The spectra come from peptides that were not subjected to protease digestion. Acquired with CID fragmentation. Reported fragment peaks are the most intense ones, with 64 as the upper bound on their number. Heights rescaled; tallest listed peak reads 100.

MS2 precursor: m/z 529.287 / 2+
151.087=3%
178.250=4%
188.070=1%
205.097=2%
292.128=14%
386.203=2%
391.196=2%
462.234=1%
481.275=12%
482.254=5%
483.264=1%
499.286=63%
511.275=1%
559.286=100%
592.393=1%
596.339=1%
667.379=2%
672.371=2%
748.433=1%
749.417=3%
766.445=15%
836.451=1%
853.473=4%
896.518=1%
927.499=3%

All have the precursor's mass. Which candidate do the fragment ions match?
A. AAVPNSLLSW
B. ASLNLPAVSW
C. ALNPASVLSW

Option B.

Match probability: 0.99
Peak assignments: 205.10 [y1] | 292.13 [y2] | 386.20 [b4] | 391.20 [y3] | 462.23 [y4] | 481.28 [b5-18] | 499.29 [b5] | 559.29 [y5] | 596.34 [b6] | 667.38 [b7] | 672.37 [y6] | 748.43 [b8-18] | 749.42 [b8-17] | 766.45 [b8] | 836.45 [b9-17] | 853.47 [b9]